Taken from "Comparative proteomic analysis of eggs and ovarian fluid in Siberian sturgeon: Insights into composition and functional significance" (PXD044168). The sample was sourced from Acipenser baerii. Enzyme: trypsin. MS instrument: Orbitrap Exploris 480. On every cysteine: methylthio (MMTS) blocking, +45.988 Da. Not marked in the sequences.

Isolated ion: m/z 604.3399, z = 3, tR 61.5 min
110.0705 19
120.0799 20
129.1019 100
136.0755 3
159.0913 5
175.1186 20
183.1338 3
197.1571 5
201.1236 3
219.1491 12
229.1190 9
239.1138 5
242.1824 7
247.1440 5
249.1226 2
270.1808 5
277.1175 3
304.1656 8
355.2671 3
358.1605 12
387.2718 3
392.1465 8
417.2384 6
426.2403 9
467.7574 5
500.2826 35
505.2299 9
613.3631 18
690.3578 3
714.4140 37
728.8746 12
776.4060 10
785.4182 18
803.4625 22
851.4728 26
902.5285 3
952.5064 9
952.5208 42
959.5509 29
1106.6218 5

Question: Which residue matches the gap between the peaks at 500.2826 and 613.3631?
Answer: The gap equals 113.0805 and corresponds to leucine or isoleucine (L/I), which has a residue mass of 113.0841.

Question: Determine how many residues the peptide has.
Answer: A total of 15 residues.

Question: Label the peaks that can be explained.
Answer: y1 (175.1186), y4 (500.2826), y5 (613.3631), y6 (714.4140), y7 (851.4728), y7^2+ (426.2403), y8 (952.5208), y12^2+ (728.8746), y13^2+ (785.4182), b3 (355.2671), y7-H2O^2+ (417.2384), y8-H2O^2+ (467.7574), y13-H2O^2+ (776.4060), internal LD-CO (201.1236), internal LD (229.1190), internal TH (239.1138), internal EF-CO (249.1226), internal EF (277.1175), internal LDE (358.1605), internal DEF (392.1465), internal LDEF (505.2299), imm H (110.0705), imm F (120.0799)

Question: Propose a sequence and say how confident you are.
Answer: IKLDEFITHTLPLDR
Match confidence: 0.99
Looks chimeric with: VFGVSTLDIVR (2+), giving b2 (247.1440), b3 (304.1656), y3 (387.2718), y7 (803.4625), y8 (902.5285), y9 (959.5509), y10 (1106.6218)